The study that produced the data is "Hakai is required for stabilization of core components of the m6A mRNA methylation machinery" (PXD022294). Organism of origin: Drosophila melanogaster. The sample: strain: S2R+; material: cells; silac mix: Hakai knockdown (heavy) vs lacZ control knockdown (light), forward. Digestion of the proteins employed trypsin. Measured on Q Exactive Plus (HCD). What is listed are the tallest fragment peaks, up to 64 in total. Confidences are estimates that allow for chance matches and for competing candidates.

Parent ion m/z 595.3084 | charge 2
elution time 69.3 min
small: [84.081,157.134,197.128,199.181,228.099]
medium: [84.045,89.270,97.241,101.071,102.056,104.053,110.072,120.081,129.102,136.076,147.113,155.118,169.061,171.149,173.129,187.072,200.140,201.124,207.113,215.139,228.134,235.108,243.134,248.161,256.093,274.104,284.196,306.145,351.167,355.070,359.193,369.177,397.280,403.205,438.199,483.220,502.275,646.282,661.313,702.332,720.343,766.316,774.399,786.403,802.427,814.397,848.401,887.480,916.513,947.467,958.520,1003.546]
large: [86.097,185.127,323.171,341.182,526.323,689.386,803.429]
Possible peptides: {"EGSINYELVR[+10.0083]": "99%"}
Modifications: a heavy SILAC label on R10 | Elemental formula: C45[13C]6H82N10[15N]4O18 | Precursor mass error: +0.7 ppm | Explained intensity: 64% | Bond coverage: 8 of 9 | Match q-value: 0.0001 | Neutral mass: 1188.602 Da
Interpreted peaks:
- y1, 185.127
- y2, 284.196
- y3, 397.280
- y4, 526.323
- y5, 689.386
- y6, 803.429
- y7, 916.513
- y8, 1003.546
- y8++, 502.275
- b2, 187.072
- b3, 274.104
- y6-NH3, 786.403
- b2-H2O, 169.061
- b3-H2O, 256.093
- b4-H2O, 369.177
- b5-H2O, 483.220
- b6-H2O, 646.282
- a1, 102.056
- internal-SI-CO, 173.129
- internal-IN-CO, 200.140
- internal-SI, 201.124
- internal-EL-CO, 215.139
- internal-IN, 228.134
- internal-EL, 243.134
- E-H2O immonium, 84.045
- L/I immonium, 86.097
- Y immonium, 136.076